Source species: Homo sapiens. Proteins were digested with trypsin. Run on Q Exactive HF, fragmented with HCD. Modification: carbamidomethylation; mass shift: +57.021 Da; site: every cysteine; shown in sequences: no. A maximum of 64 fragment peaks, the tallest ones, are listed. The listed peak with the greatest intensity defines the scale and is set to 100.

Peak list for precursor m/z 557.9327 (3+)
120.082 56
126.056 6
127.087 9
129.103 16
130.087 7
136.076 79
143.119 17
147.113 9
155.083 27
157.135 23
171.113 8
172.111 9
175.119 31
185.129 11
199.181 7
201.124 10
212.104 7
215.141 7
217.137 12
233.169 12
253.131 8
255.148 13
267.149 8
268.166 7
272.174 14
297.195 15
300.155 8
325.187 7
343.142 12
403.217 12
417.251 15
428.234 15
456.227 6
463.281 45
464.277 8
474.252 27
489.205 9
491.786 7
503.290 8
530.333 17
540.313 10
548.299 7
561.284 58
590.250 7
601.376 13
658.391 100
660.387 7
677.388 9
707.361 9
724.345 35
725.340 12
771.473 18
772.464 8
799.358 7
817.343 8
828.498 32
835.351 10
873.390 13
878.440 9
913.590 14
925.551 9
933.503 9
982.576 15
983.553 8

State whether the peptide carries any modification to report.
Negative.

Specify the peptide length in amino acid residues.
15 residues long.

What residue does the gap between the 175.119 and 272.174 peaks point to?
Gap 97.055: proline (P), residue mass 97.053.

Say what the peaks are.
* 120.082 = immonium F
* 136.076 = immonium Y
* 171.113 = a2
* 175.119 = y1
* 255.148 = y2-NH3
* 272.174 = y2
* 403.217 = y3
* 474.252 = y4
* 561.284 = y5
* 590.250 = b5
* 724.345 = y6
* 817.343 = b8-H2O
* 835.351 = b8

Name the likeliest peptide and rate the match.
TPDFESTGLYSAMPR (confident)
Further peaks fit a co-eluting peptide: MGPGIGAILER (2+), giving y3 417.251, b5 456.227, y4 530.333, y6 658.391, y7 771.473, y8 828.498, y9 925.551, y10 982.576